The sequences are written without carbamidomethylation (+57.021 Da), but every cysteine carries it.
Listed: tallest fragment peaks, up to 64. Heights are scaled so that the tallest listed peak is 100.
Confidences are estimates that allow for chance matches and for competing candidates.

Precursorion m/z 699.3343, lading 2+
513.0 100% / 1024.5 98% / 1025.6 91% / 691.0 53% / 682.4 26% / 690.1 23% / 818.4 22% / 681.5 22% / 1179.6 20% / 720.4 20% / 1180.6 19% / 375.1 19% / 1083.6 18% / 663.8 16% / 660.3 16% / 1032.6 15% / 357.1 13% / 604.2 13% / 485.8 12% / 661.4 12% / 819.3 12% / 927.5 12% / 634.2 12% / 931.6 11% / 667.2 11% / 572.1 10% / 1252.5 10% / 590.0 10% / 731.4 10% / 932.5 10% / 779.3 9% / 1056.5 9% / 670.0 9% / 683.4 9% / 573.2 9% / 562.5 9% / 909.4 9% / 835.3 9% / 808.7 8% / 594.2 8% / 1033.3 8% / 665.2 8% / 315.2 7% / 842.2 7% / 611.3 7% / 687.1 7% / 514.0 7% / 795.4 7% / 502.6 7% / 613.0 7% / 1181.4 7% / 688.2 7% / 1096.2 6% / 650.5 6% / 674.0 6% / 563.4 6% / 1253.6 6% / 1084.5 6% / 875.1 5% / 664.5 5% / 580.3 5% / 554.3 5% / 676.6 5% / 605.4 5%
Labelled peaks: y3 315.2; y6 660.3; y7 731.4; y8 818.4; y9 931.6; y10 1032.6; y11 1179.6; b5 580.3; b6 667.2; b10 1083.6; b11 1180.6; b5-H2O 562.5; b7-H2O 720.4; y8 isotope 819.3; b10 isotope 1084.5; b11 isotope 1181.4
Putative peptide: AM[Oxidation]FTLSASEEPAK (prob. 99%)
Elemental formula: C60H96N14O22S; Theoretical neutral mass: 1396.6544 Da; Error: -0.3 ppm; Share of listed intensity explained: 21%; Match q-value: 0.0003; Stretches of unproven order: A1-M2, S8-E10, A12-K13

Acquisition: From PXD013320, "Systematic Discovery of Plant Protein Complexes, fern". In terms of species, the sample is from Ceratopteris richardii. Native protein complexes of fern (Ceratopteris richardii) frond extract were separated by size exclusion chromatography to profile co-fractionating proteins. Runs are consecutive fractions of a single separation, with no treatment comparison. Sample conditions: run type: fraction series; material: frond extract; extract: native extract, size exclusion chromatography. The sample was digested using trypsin. Measured on Orbitrap Fusion. Fragment tolerance: 0.5 m/z.